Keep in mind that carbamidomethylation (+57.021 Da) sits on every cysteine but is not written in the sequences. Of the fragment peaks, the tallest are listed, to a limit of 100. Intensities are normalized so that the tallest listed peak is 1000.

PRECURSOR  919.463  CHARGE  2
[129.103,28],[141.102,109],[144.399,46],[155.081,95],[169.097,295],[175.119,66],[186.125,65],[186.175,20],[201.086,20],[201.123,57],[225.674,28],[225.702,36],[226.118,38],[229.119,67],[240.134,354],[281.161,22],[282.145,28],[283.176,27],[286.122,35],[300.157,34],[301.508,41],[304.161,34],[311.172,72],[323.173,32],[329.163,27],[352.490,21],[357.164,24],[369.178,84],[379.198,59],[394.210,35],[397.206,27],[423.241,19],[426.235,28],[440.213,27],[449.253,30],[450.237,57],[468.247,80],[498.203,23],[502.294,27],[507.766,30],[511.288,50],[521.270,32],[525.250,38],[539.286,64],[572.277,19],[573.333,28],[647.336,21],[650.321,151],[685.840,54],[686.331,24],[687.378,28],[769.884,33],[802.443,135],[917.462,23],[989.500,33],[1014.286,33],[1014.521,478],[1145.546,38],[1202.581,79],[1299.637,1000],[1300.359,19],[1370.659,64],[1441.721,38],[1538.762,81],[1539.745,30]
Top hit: EVAPAAPGMPDQTAVVER - 0.99
Molecular formula: C78H128N22O27S; Intensity explained: 83%; Observed mass: 1836.911 Da
Fragment matches: y12 (1299.637), y9 (1014.521), internal-APA (240.134), internal-AP (169.097), y12^2+ (650.321), y7 (802.443), internal-AP-CO (141.102), internal-PG (155.081), y15 (1538.762), b5 (468.247), y11 (1202.581), internal-APAA (311.172), b2 (229.119), y1 (175.119), y13 (1370.659), b6 (539.286), b4-H2O (379.198), a2 (201.123), b5-H2O (450.237), y13^2+ (685.840), a6 (511.288), internal-APG (226.118), internal-PAAPGM (525.250), y10 (1145.546), y14 (1441.721), internal-PAAPG (394.210), internal-PGM (286.122), b3 (300.157), y2 (304.161), y15^2+ (769.884), b6-H2O (521.270), y9^2+ (507.766), b3-H2O (282.145), y5 (573.333), b4 (397.206), y4 (502.294), y8 (917.462), internal-PGMPD (498.203)

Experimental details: The sample was sourced from Streptomyces peucetius subsp. caesius. For digestion, trypsin was used. Mass spectrometer Q Exactive HF, fragmentation HCD.